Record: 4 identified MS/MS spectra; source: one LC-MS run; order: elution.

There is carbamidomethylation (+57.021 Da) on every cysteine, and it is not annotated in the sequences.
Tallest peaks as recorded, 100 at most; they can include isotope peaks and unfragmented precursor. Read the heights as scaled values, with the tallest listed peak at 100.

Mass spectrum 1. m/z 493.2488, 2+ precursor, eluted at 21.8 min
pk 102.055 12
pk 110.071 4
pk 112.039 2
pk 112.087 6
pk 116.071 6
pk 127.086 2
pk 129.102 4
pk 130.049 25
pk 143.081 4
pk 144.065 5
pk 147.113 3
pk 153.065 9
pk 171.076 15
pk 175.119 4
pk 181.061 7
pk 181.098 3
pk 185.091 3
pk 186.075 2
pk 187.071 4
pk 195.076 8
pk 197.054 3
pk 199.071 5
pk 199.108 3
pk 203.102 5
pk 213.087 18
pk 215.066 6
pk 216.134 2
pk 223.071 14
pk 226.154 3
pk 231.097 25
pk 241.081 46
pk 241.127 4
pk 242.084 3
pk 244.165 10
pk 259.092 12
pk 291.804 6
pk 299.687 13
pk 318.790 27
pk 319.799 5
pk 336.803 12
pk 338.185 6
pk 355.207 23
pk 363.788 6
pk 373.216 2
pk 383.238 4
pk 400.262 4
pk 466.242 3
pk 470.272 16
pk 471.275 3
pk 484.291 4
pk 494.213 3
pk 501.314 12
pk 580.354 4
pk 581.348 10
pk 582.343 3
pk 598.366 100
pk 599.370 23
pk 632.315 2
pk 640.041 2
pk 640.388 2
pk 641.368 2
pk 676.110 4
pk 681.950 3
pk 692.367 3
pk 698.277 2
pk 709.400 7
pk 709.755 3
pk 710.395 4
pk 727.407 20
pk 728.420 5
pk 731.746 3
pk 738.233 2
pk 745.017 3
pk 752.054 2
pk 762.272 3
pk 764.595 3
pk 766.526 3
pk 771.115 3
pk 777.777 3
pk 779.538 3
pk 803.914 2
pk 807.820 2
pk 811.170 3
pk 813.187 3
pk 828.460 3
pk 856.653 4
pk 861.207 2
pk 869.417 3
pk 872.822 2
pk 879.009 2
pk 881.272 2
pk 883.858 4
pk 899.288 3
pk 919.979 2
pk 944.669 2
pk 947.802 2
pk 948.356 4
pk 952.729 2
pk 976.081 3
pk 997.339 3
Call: (ac)-DTEPTRPK
Confidence: near certain
Precursor error: -4.6 ppm
Fragment ions: 102.055 [immonium E], 112.087 [immonium R-NH3], 129.102 [y1-H2O], 130.049 [a1], 147.113 [y1], 181.098 [int PT-H2O], 199.108 [int PT], 226.154 [y2-H2O], 231.097 [a2], 241.081 [b2-H2O], 242.084 [b2-H2O M+1], 244.165 [y2], 259.092 [b2], 299.687 [y5^2+], 355.207 [y6-H2O^2+], 383.238 [y3-NH3], 400.262 [y3], 484.291 [y4-NH3], 501.314 [y4], 580.354 [y5-H2O], 581.348 [y5-NH3], 598.366 [y5], 599.370 [y5 M+1], 709.400 [y6-H2O], 727.407 [y6], 828.460 [y7]

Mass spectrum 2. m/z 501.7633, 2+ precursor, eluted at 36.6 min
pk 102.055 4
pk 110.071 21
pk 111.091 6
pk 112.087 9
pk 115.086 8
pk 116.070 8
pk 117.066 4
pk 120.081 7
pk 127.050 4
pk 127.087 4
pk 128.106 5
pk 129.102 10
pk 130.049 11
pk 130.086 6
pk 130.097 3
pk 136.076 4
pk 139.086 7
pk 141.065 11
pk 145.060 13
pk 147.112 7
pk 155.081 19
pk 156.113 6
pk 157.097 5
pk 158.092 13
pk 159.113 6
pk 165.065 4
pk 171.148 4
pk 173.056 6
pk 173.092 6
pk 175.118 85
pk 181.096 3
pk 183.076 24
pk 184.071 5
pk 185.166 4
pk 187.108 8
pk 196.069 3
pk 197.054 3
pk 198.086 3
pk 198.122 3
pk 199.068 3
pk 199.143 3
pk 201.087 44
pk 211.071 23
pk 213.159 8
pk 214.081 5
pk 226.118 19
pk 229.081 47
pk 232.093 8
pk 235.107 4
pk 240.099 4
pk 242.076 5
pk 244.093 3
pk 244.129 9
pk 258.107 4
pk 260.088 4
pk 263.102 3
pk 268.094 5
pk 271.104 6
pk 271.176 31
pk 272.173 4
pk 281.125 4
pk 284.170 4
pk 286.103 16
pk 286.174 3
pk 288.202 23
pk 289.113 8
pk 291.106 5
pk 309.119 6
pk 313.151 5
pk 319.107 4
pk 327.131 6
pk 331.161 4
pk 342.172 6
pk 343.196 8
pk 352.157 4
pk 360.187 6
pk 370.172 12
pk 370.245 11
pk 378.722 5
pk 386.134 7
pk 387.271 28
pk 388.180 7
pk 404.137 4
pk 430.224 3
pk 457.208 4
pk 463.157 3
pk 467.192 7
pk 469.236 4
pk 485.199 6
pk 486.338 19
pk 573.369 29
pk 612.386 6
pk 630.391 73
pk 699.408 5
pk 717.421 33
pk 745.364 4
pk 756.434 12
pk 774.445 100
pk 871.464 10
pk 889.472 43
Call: (ac)-ADGSGSVVLR
Confidence: near certain
Precursor error: -2.1 ppm
Fragment ions: 112.087 [immonium R-NH3], 117.066 [int GS-CO], 127.050 [int GS-H2O], 145.060 [int GS], 158.092 [y1-NH3], 159.113 [int SV-CO], 171.148 [int VV-CO], 173.056 [int DG], 175.118 [y1], 185.166 [int VL-CO], 187.108 [int SV], 199.143 [int VV], 201.087 [a2], 211.071 [b2-H2O], 213.159 [int VL], 214.081 [int SGS-H2O], 226.118 [int GSV-H2O], 229.081 [b2], 232.093 [int SGS], 242.076 [int DGS-H2O], 244.129 [int GSV], 258.107 [a3], 260.088 [int DGS], 268.094 [b3-H2O], 271.176 [y2-NH3], 286.103 [b3], 286.174 [int SVV], 288.202 [y2], 289.113 [int GSGS], 331.161 [int SGSV], 343.196 [int GSVV], 370.245 [y3-NH3], 378.722 [y8-H2O^2+], 387.271 [y3], 486.338 [y4], 573.369 [y5], 612.386 [y6-H2O], 630.391 [y6], 699.408 [y7-H2O], 717.421 [y7], 756.434 [y8-H2O], 774.445 [y8], 871.464 [y9-H2O], 889.472 [y9]

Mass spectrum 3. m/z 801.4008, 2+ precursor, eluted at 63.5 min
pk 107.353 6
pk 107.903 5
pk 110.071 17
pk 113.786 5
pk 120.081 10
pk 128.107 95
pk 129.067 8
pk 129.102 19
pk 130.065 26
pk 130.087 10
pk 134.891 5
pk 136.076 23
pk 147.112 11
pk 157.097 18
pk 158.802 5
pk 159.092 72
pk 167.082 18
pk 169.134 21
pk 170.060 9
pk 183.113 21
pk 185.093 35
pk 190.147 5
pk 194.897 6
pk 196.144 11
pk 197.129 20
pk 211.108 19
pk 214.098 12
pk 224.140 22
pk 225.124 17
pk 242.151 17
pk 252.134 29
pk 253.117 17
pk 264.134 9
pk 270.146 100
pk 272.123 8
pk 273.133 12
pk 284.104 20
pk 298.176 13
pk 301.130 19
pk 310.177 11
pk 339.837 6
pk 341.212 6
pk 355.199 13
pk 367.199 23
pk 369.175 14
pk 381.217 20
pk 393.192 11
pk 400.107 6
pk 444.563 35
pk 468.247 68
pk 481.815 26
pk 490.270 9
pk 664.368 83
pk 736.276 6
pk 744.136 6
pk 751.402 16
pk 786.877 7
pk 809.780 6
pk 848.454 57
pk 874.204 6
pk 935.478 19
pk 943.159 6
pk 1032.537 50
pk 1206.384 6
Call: (ac)-LNWNPSPSPVTGYK
Confidence: near certain
Precursor error: -0.9 ppm
Fragment ions: 128.107 [a1], 129.102 [y1-H2O], 130.087 [y1-NH3], 136.076 [immonium Y], 147.112 [y1], 157.097 [int PS-CO], 159.092 [immonium W], 167.082 [int PS-H2O], 169.134 [int PV-CO], 185.093 [int PS], 197.129 [int PV], 242.151 [a2], 252.134 [b2-H2O], 253.117 [b2-NH3], 270.146 [b2], 272.123 [int SPS], 273.133 [int NW-CO], 298.176 [int PVT], 301.130 [int NW], 310.177 [y2], 355.199 [int PVTG], 367.199 [y3], 369.175 [int PSPS], 381.217 [int PSPV], 468.247 [y4], 664.368 [y6], 751.402 [y7], 848.454 [y8], 935.478 [y9], 1032.537 [y10]

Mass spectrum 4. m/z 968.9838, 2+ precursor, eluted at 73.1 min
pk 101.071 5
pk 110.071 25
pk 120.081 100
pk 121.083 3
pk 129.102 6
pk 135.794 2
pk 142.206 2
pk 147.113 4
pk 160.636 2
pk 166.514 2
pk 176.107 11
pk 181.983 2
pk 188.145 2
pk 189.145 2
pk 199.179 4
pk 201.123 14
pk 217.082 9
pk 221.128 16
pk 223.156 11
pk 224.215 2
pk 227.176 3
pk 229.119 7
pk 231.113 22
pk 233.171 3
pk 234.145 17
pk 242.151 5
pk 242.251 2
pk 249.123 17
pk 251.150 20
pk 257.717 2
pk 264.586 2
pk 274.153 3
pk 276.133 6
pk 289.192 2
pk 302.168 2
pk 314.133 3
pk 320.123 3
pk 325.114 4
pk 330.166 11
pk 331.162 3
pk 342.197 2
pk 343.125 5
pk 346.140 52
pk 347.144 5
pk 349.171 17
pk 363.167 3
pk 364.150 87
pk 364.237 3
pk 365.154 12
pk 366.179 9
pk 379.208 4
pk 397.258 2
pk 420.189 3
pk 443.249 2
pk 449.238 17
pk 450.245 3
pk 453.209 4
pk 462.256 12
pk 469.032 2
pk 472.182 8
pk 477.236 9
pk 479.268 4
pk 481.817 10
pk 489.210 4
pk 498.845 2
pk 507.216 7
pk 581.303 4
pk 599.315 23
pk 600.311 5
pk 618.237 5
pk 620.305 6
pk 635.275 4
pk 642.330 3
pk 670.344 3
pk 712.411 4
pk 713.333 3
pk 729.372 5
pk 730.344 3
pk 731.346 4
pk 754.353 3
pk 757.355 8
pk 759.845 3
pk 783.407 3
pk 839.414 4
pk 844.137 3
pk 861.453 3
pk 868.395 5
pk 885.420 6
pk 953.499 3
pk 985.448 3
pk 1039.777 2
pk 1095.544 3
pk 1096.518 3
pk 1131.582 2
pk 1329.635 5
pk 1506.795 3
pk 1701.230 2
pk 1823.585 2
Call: FTDLIQ(deam)SGSFQLHLDSK
Confidence: very likely
Lower-ranked matches: FTDLIQSGSFQLHLDSK with an M+1 precursor, long shot
Precursor error: -2.5 ppm
Fragment ions (best match): 101.071 [immonium Q], 110.071 [immonium H], 120.081 [immonium F], 121.083 [immonium F M+1], 129.102 [y1-H2O], 147.113 [y1], 199.179 [int LI-CO], 201.123 [int DL-CO], 217.082 [int TD], 221.128 [a2], 223.156 [int LH-CO], 227.176 [int LI], 229.119 [int DL], 231.113 [b2-H2O], 234.145 [y2], 242.151 [int QL], 249.123 [b2], 251.150 [int LH], 276.133 [int FQ], 330.166 [int TDL], 331.162 [y3-H2O], 346.140 [b3-H2O], 347.144 [b3-H2O M+1], 349.171 [y3], 363.167 [int SFQ], 364.150 [b3], 364.237 [int LHL], 365.154 [b3 M+1], 366.179 [int HLD], 379.208 [int QLH], 420.189 [int GSFQ], 443.249 [int TDLI], 449.238 [a4], 450.245 [a4 M+1], 453.209 [int HLDS], 462.256 [y4], 477.236 [b4], 581.303 [y5-H2O], 599.315 [y5], 1131.582 [y10], 1329.635 [y12-H2O]

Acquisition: Source organism: Homo sapiens. Proteins were proteolysed with trypsin. Fragmentation = HCD.